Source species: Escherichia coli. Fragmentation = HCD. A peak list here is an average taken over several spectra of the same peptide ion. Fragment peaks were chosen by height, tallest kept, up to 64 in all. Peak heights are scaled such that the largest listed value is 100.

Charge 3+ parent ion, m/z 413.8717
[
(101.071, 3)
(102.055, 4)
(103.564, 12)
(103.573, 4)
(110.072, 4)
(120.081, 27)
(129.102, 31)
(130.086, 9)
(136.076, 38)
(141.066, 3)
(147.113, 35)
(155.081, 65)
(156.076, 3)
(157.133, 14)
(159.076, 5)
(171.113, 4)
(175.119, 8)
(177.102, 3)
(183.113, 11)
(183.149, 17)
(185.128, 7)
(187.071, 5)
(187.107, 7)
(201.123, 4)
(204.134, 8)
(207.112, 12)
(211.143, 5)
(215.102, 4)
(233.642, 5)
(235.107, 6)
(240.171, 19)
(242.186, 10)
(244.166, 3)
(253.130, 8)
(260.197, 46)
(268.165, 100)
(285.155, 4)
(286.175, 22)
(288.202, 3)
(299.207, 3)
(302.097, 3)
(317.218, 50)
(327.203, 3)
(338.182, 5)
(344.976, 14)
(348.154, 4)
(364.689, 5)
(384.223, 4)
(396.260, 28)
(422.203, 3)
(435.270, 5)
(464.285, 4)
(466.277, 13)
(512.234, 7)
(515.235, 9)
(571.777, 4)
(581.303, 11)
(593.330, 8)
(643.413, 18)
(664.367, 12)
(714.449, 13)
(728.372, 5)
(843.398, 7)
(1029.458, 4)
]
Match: PLGEDFDYRK
Match confidence: 99%
Not ruled out: none found
PTMs: none; Formula: C56H82N14O18; Share of listed intensity explained: 44%; Source protein: Catalase-peroxidase (katG, P13029); Residues: 55-64; Protein's organism: Escherichia coli; Residues whose order the peaks leave open: Y8-R9
Assignments: {"Imm-E": 102.06, "Imm-F": 120.08, "y1-H2O": 129.10, "y1-NH3": 130.09, "Imm-Y": 136.08, "y1": 147.11, "a2": 183.15, "b2": 211.14, "y3++": 233.64, "a3": 240.17, "b3": 268.17, "internal GED": 302.10, "y5++": 364.69, "y6++": 422.20, "y3": 466.28, "b5": 512.23, "y8++": 515.24, "y9++": 571.78, "y4": 581.30, "y5": 728.37, "y6": 843.40, "y8": 1029.46}